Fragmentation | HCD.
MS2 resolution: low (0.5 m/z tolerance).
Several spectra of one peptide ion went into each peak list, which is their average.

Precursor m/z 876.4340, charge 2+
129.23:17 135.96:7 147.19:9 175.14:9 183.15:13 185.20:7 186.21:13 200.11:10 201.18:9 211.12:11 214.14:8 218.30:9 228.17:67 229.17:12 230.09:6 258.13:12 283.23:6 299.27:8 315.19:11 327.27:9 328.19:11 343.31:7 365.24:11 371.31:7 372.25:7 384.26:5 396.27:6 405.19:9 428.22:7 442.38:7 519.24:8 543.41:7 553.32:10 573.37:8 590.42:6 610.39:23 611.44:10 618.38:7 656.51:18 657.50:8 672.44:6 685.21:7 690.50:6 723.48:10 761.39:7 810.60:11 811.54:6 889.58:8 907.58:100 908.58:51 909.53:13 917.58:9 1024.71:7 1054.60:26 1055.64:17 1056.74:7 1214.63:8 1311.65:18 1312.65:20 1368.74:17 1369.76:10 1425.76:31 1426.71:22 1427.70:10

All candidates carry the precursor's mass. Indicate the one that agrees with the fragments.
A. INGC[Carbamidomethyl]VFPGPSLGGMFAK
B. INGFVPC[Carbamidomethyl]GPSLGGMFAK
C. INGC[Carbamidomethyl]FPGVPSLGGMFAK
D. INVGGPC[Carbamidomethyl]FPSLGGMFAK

D - INVGGPC[Carbamidomethyl]FPSLGGMFAK. Count of matched b and y ions: 9 for A, 10 for B, 9 for C and 18 for D.

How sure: confident
Matched peaks: y1 (147.19) | y2 (218.30) | y3 (365.24) | y5 (553.32) | y6 (610.39) | y7 (723.48) | y8 (810.60) | y9 (907.58) | y10 (1054.60) | y11 (1214.63) | y12 (1311.65) | y12++ (656.51) | y13 (1368.74) | y14 (1425.76) | b2 (228.17) | b3 (327.27) | b4 (384.26) | y1-H2O (129.23) | y9-H2O (889.58) | b2-NH3 (211.12) | a3 (299.27) | a2 or y2-H2O (200.11) | y6 isotope (611.44) | y8 isotope (811.54) | y9 isotope (908.58) | y10 isotope (1055.64) | y14 isotope (1426.71)